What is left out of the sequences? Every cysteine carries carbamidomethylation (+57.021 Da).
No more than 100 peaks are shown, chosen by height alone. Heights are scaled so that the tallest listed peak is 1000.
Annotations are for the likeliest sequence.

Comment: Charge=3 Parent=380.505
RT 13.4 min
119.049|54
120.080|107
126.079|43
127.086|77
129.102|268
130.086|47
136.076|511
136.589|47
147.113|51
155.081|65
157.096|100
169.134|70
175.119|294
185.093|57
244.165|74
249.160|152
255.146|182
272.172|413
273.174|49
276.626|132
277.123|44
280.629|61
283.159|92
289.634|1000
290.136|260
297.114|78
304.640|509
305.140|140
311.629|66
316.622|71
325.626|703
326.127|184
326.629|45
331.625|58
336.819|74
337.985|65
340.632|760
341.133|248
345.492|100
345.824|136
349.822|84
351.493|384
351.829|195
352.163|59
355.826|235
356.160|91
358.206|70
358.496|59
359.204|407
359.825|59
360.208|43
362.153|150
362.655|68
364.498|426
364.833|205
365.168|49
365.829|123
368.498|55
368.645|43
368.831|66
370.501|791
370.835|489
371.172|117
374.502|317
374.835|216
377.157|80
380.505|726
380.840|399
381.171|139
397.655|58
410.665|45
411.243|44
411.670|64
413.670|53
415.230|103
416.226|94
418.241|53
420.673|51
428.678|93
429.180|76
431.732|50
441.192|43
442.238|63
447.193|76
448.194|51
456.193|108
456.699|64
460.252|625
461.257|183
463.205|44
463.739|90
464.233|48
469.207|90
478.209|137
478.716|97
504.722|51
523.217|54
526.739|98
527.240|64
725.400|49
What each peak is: y1 +R 175.12, y2 +P 272.17, y2++ 136.59, y3 +S 359.20, y4 +T 460.25, y8++ 428.68, y9++ +V 478.21, y10++ +P 526.74, y10+++ 351.49, b2 +SP 185.09, y2-NH3 255.15, y4-H2O 442.24, y9-H2O++ 469.21, a2 157.10, prec-H2O+++ 374.50, prec+++ 380.51, y2 isotope 273.17, y10+++ isotope 351.83, y10+++ 2nd isotope 352.16, y3 isotope 360.21, prec-H2O+++ isotope 374.84, prec+++ isotope 380.84, prec+++ 2nd isotope 381.17, y8++ isotope 429.18, y4 isotope 461.26, y9++ isotope 478.72, y10++ isotope 527.24
Candidates:
1. SPVVSGDTSPR plus a calcium ion in place of two protons (+37.947 Da), site not determined (90%)
Species: Homo sapiens

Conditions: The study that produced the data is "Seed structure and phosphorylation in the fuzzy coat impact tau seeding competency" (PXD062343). Source species: Homo sapiens. Recorded for this sample: treatment: SAPK4 (MAPK13) kinase. Protease used: trypsin. Spectra were recorded on Orbitrap Exploris 480 using HCD fragmentation.